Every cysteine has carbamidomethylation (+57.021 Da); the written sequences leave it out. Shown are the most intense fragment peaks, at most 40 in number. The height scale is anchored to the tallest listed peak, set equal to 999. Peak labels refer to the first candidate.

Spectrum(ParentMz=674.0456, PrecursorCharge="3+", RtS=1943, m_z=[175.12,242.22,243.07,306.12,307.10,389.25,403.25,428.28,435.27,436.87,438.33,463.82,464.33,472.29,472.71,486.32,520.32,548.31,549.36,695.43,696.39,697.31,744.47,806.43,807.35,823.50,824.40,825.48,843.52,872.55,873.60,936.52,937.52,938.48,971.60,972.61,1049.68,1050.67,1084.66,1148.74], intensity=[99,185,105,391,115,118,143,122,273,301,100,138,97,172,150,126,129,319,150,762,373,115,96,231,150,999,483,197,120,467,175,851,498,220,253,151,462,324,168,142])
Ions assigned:
| m/z | ion |
|---|---|
| 175.12 | y1 +R |
| 306.12 | y2 +M |
| 435.27 | y3 +E |
| 548.31 | y4 +L |
| 695.43 | y5 +F |
| 823.50 | y6 +Q |
| 936.52 | y7 +L |
| 1049.68 | y8 +L |
| 1148.74 | y9 +V |
| 242.22 | b2 +KI |
| 744.47 | b7 |
| 872.55 | b8 +Q |
| 436.87 | b8++ |
| 971.60 | b9 +V |
| 486.32 | b9++ |
| 1084.66 | b10 +L |
| 806.43 | y6-NH3 |
| 549.36 | y4 isotope |
| 696.39 | y5 isotope |
| 807.35 | y6-NH3 isotope |
| 824.40 | y6 isotope |
| 873.60 | b8 isotope |
| 937.52 | y7 isotope |
| 972.61 | b9 isotope |
| 1050.67 | y8 isotope |
Candidate: KIKESTGQVLLQFLEMR (0.99)
Modifications: none; Chemical formula: C90H154N24O26S; Calculated monoisotopic mass: 2019.1187 Da; Mass error: -1.8 ppm; Intensity explained: 81%; Bonds covered: 11 of 16; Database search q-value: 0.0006; Protein's organism: Chlamydomonas reinhardtii; Observed mass: 2019.115 Da; Order not shown by the fragments: K1-I2, K3-G7

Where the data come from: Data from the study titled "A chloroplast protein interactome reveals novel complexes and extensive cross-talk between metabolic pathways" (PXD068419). The sample analysed here came from Chlamydomonas reinhardtii. Sample conditions: material: cells; genotype: expressing Venus-3xFLAG-tagged chloroplast protein; treatment: anti-FLAG affinity purification; medium: TP medium, air bubbling, 150 umol photons m-2 s-1 light; extract: FLAG pull-down eluate, in-gel tryptic digest. Protease for the digest: trypsin. Instrument: Orbitrap Fusion Lumos. Fragments were measured at unit resolution, so match them within 0.5 m/z.